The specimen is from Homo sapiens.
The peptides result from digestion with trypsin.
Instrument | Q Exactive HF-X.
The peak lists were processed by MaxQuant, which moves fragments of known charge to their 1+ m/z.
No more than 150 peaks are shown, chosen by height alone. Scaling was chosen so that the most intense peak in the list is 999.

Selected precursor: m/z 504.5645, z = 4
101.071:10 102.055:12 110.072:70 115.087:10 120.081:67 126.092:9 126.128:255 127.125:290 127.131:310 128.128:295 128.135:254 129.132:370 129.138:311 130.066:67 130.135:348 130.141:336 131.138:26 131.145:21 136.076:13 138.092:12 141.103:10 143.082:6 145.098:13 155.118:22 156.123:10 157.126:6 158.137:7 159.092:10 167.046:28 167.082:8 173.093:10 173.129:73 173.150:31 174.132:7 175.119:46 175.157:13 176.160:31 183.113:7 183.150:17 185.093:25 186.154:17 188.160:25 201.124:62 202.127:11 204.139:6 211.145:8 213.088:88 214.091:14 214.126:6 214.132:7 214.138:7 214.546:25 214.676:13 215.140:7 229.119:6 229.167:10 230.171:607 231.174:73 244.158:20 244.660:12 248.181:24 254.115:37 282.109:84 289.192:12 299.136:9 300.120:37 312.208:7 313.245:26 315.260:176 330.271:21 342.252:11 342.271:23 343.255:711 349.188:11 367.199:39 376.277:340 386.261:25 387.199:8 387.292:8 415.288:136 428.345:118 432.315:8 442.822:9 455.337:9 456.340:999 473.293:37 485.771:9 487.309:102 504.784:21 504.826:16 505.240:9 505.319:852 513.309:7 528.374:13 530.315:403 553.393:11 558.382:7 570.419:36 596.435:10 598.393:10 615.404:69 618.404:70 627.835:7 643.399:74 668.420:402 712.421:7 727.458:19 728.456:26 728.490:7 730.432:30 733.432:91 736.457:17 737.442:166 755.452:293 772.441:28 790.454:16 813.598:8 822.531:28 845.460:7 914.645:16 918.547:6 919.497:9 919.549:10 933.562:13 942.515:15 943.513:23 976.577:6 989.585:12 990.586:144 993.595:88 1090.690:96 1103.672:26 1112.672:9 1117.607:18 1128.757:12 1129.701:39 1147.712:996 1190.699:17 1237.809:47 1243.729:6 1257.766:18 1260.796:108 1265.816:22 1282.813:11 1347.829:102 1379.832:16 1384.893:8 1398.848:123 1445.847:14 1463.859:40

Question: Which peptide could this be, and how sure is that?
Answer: [TMT6plex]-LIPDSIGK[TMT6plex]DIEK[TMT6plex] [0.99]

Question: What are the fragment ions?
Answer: 376.28 y1 | 618.40 y3 | 733.43 y4 | 1090.69 y5 | 1147.71 y6 | 1260.80 y7 | 1347.83 y8 | 343.26 b1 | 456.34 b2 | 553.39 b3 | 668.42 b4 | 755.45 b5 | 1282.81 b8 | 487.31 y2-18 | 244.16 y2-18(2+) | 1129.70 y6-18 | 737.44 b5-18 | 1379.83 b9-18 | 315.26 a1 | 428.35 a2 | 727.46 a5 | 173.13 int. SI-28 | 183.11 int. SI-18 | 183.15 int. IP-28 | 185.09 int. PD-28 | 201.12 int. SI | 211.15 int. IP | 213.09 int. PD | 229.12 int. DI | 282.11 int. PDS-18 | 300.12 int. PDS | 387.29 int. GK[TMT6plex]-28 | 415.29 int. GK[TMT6plex] | 473.29 int. K[TMT6plex]D | 528.37 int. IGK[TMT6plex] | 530.32 int. GK[TMT6plex]D | 615.40 int. SIGK[TMT6plex] | 643.40 int. IGK[TMT6plex]D | 102.06 Imm-E | 230.17 cleaved tag | 126.13 reporter ion | 127.13 reporter ion | 127.13 reporter ion | 128.13 reporter ion | 128.14 reporter ion | 129.13 reporter ion | 129.14 reporter ion | 130.14 reporter ion | 130.14 reporter ion | 131.14 reporter ion | 131.15 reporter ion | 174.13 int. SI-28 isotope | 202.13 int. SI isotope | 214.09 int. PD isotope | 231.17 cleaved tag isotope | 244.66 y2-18(2+) isotope

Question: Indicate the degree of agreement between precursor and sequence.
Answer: The calculated m/z comes out at 504.5643, for an error of +0.3 ppm.